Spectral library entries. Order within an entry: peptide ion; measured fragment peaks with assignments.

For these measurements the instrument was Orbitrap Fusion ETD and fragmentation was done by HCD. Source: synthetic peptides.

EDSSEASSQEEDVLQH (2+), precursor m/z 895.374
156.077 / 35 y1
178.210 / 24
199.071 / 16
217.082 / 15 a2
227.066 / 5 b2-H2O
245.076 / 15 b2
266.125 / 6 y2-H2O
267.109 / 19 y2-NH3
270.109 / 4 SEA-H2O internal
284.135 / 18 y2
286.104 / 7
288.119 / 11 SEA internal
304.113 / 6 a3
314.098 / 17 b3-H2O
332.110 / 15 b3
342.129 / 12
355.126 / 12
365.108 / 17
375.153 / 12 SSEA internal
383.118 / 25
397.218 / 42 y3
401.130 / 24 b4-H2O
490.177 / 5
494.154 / 6
496.288 / 19 y4
512.162 / 23
530.170 / 22 b5-H2O
548.184 / 13 b5
583.200 / 7
601.209 / 21 b6-H2O
611.317 / 18 y5
619.223 / 11 b6
687.330 / 5
688.252 / 13 b7-H2O
724.331 / 36
724.833 / 46
740.360 / 21 y6
747.270 / 4
757.283 / 4
774.371 / 5
775.303 / 7
831.418 / 6
851.377 / 4 y7-H2O
862.899 / 4
869.397 / 35 y7
885.914 / 5
886.377 / 7 prec-H2O(2+)
979.457 / 7 y8-H2O
980.440 / 16 y8-NH3
997.458 / 19 y8
1084.489 / 61 y9
1119.489 / 4
1135.499 / 6
1148.513 / 6
1153.516 / 7 y10-H2O
1154.493 / 5 y10-NH3
1171.523 / 100 y10
1219.555 / 12
1224.566 / 5 y11-H2O
1242.556 / 70 y11
1371.607 / 16 y12
1447.666 / 6
1448.665 / 12
1458.645 / 7 y13
ID confidence: confident

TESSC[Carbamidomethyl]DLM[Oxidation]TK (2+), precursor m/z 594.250
101.071 / 2
102.055 / 2 immonium E
106.377 / 2
110.071 / 9
129.102 / 8 y1-H2O
130.086 / 3 y1-NH3
133.043 / 4 immonium C(cam)
136.076 / 4
140.070 / 7
147.113 / 8 y1
155.081 / 1
159.076 / 2
168.065 / 6
170.044 / 2
175.071 / 2 SS internal
178.203 / 2
178.221 / 3
185.092 / 9
187.145 / 1
203.103 / 78 a2
213.087 / 2 b2-H2O
231.097 / 66 b2
248.160 / 7 y2
256.128 / 2
282.110 / 2
286.105 / 2
300.118 / 4 b3-H2O
318.129 / 10 b3
387.152 / 4 b4-H2O
392.172 / 5 y6(2+)
395.197 / 8 y3
435.689 / 2 y7(2+)
457.225 / 2
459.221 / 1
461.195 / 2
470.196 / 4 y8-H2O(2+)
479.210 / 2
492.745 / 1
508.282 / 10 y4
517.209 / 1
529.251 / 2
553.248 / 2
554.720 / 2
567.249 / 5
576.243 / 5
584.777 / 5
585.239 / 14 prec-H2O(2+)
623.306 / 11 y5
719.346 / 6 y6-CH4SO
745.373 / 2
761.338 / 1
776.382 / 4
783.338 / 18 y6
806.373 / 6 y7-CH4SO
860.436 / 4
861.420 / 2
870.371 / 23 y7
875.393 / 2
893.401 / 34 y8-CH4SO
939.393 / 6 y8-H2O
940.380 / 2 y8-NH3
957.401 / 100 y8
1086.440 / 2 y9
1104.508 / 2
ID confidence: confident

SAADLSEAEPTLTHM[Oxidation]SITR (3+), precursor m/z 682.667
110.071 / 7 immonium H
129.102 / 6
131.082 / 39 a2
159.077 / 70 b2
175.119 / 7 y1
178.219 / 8
185.093 / 10
187.071 / 6 AD internal
201.087 / 10 EA internal
201.123 / 9 LS internal
217.081 / 11 SE internal
223.155 / 7
229.119 / 7 DL internal
230.114 / 23 b3
251.151 / 6
257.125 / 6
258.108 / 8 AAD internal
276.101 / 6
288.119 / 17 SEA internal
327.129 / 10 b4-H2O
345.140 / 47 b4
369.178 / 8
417.164 / 6 SEAE internal
430.228 / 13 a5
440.215 / 7 b5-H2O
458.226 / 11 b5
554.808 / 19 y10-CH4SO(2+)
577.800 / 7 y10-H2O(2+)
586.808 / 100 y10(2+)
601.323 / 7
610.323 / 8
623.318 / 10 y5
624.311 / 6 y5 iso1
642.326 / 19 y11-H2O(2+)
651.328 / 16 y11(2+)
654.845 / 6 y12-CH4SO(2+)
655.337 / 7 y12-CH4SO(2+) iso1
665.335 / 11
674.326 / 5
686.848 / 34 y12(2+)
696.373 / 6 y6-CH4SO
742.364 / 12 y6-H2O
751.369 / 27 y13(2+)
760.380 / 12 y6
762.885 / 16 y14-CH4SO(2+)
778.426 / 11
785.882 / 10
794.885 / 69 y14(2+)
797.428 / 11 y7-CH4SO
851.425 / 19 y15(2+)
853.894 / 5
861.424 / 21 y7
876.939 / 6 y16-CH4SO(2+)
884.478 / 11
908.937 / 18 y16(2+)
909.450 / 14 y16(2+) iso1
944.459 / 16 y17(2+)
974.509 / 8 y8
995.550 / 12
1075.548 / 7 y9
1108.613 / 21 y10-CH4SO
1114.518 / 7
1172.609 / 53 y10
1301.643 / 7 y11
ID confidence: confident